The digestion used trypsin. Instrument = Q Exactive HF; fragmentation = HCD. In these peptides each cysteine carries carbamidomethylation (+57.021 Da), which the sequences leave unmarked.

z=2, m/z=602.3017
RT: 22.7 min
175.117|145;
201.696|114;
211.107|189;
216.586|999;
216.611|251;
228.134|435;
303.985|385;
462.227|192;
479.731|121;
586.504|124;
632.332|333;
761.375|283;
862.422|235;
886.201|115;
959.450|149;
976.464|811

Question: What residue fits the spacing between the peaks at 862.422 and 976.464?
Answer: The observed gap, 114.042, agrees with the residue mass of asparagine (N), 114.043.

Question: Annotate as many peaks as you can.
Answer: 175.117 y(1), 462.227 y(4), 632.332 y(6), 761.375 y(7), 862.422 y(8), 976.464 y(9), 228.134 b(2), 479.731 y(9)-H2O++, 211.107 b(2)-NH3

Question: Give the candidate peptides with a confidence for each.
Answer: VQNTEGISAER (very high)

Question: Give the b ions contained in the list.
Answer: b2.